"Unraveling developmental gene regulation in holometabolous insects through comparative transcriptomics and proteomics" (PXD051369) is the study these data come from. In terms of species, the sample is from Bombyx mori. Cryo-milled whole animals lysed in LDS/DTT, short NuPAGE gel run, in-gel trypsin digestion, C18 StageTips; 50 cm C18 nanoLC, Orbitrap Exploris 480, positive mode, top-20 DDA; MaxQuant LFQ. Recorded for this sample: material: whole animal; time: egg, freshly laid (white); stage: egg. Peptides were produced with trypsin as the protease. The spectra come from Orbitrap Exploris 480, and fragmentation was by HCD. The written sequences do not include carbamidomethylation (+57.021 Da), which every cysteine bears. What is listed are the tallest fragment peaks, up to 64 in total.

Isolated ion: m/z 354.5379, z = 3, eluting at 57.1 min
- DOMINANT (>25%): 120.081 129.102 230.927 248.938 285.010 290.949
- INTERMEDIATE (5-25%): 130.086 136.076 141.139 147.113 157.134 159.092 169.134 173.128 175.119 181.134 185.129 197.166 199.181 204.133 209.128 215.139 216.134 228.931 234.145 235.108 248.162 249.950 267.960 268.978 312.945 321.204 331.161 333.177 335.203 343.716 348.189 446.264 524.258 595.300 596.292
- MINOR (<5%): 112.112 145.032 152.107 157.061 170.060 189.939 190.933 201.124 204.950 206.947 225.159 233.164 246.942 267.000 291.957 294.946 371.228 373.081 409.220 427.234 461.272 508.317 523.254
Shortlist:
* KLEFT[Dehydrated]INSK [fair]
* KLE[Dehydrated]FTINSK [speculative]
These differ only in where the modification sits.
Peak assignments under the best match:
mz,ion
120.081,imm(F)
129.102,y1-H2O+
130.086,y1-NH3+
147.113,y1+
216.134,y2-H2O+
225.159,b2-NH3+
234.145,y2+
331.161,y3-NH3+
348.189,y3+
371.228,b3+
461.272,y4+